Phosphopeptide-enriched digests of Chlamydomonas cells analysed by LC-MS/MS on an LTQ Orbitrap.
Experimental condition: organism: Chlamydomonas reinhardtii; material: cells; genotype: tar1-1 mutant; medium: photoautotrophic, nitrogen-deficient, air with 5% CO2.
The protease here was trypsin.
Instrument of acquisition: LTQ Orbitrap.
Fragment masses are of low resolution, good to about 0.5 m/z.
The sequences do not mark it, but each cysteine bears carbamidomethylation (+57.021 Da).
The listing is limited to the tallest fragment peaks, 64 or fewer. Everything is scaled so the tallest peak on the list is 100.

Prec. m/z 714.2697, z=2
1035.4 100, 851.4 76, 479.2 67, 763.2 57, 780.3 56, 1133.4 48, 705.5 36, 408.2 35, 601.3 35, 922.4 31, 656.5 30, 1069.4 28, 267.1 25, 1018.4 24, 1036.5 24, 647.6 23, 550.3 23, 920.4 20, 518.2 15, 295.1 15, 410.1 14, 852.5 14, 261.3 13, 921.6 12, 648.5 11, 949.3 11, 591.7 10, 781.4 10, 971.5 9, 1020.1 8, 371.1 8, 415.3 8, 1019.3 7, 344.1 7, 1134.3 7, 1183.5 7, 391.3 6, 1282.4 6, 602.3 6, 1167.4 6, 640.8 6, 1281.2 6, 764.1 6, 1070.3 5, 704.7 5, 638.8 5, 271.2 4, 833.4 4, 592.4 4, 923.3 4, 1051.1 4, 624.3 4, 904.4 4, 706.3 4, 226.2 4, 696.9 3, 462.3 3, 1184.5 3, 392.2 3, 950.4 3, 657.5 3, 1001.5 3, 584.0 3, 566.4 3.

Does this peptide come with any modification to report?
Yes. Mods: phosphorylation on S4 and oxidation on M9.

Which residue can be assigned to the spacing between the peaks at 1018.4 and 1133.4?
The difference is 115.0, which corresponds to aspartate (D), residue mass 115.0.

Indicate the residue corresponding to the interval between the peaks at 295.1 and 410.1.
The gap is 115.0, which matches aspartate (D), residue mass 115.0.

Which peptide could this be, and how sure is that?
FFDS(+79.97)ADWAM(+15.99)NK - secure

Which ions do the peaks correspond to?
y2 = 261.3, y3 = 408.2, y6 = 780.3, y7 = 851.4, y8 = 1018.4, y9 = 1133.4, y10(2+) = 640.8, b2 = 295.1, b3 = 410.1, b6 = 763.2, b7 = 949.3, b9 = 1167.4, y7-H2O = 833.4, y8-H3PO4 = 920.4, y9-H3PO4 = 1035.4, y9-H3PO4(2+) = 518.2, y10-H3PO4(2+) = 591.7, b5-H3PO4 = 550.3, b8-H3PO4 = 922.4, b9-H3PO4 = 1069.4, b10-H3PO4 = 1183.5, a2 = 267.1, y4 or b4-H3PO4 = 479.2, p-H2O(2+) = 705.5, b6 isotope = 764.1, y6 isotope = 781.4, y7 isotope = 852.5, y8-H3PO4 isotope = 921.6, b8-H3PO4 isotope = 923.3, b7 isotope = 950.4, y8 isotope = 1019.3, y9-H3PO4 isotope = 1036.5, b9-H3PO4 isotope = 1070.3, y9 isotope = 1134.3, b10-H3PO4 isotope = 1184.5